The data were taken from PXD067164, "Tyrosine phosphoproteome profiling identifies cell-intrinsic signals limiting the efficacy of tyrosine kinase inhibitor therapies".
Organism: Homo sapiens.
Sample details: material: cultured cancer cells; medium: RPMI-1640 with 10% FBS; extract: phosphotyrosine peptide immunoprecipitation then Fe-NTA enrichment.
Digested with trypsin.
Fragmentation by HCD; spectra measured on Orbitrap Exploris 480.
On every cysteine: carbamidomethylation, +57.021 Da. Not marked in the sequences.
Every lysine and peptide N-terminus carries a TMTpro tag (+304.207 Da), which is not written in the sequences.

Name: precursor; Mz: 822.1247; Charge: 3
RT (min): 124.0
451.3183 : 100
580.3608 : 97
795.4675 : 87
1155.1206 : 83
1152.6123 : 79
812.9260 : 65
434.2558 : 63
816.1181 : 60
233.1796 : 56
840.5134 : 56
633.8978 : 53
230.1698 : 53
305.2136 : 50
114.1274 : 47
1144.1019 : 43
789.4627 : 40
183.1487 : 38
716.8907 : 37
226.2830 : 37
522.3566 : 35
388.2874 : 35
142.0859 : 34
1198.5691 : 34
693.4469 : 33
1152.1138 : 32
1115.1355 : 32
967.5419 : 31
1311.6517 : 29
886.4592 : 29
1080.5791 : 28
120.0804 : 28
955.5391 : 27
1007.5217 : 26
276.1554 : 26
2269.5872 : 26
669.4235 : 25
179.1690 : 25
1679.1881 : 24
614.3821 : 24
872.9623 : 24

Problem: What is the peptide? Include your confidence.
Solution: ETSKVIY(+79.97)DFIEK [99%]

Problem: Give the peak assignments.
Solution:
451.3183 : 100 y1
580.3608 : 97 y2
795.4675 : 87 none
1155.1206 : 83 none
1152.6123 : 79 none
812.9260 : 65 b8++
434.2558 : 63 b1
816.1181 : 60 prec-H2O+++
233.1796 : 56 none
840.5134 : 56 y4
633.8978 : 53 b6++
230.1698 : 53 none
305.2136 : 50 cleaved tag
114.1274 : 47 none
1144.1019 : 43 none
789.4627 : 40 prec-H3PO4+++
183.1487 : 38 none
716.8907 : 37 none
226.2830 : 37 none
522.3566 : 35 none
388.2874 : 35 none
142.0859 : 34 none
1198.5691 : 34 y6
693.4469 : 33 y3
1152.1138 : 32 none
1115.1355 : 32 none
967.5419 : 31 none
1311.6517 : 29 y7
886.4592 : 29 b9++
1080.5791 : 28 none
120.0804 : 28 Imm-F
955.5391 : 27 y5
1007.5217 : 26 b11++
276.1554 : 26 none
2269.5872 : 26 none
669.4235 : 25 none
179.1690 : 25 none
1679.1881 : 24 none
614.3821 : 24 none
872.9623 : 24 none

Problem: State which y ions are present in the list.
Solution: y1, y2, y3, y4, y5, y6 and y7.

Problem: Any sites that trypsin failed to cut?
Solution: 1 skipped, after K4.

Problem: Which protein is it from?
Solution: Actin nucleation-promoting factor WASL (WASL, O00401), residues 250 to 261.

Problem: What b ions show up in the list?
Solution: b1, b6, b8, b9 and b11.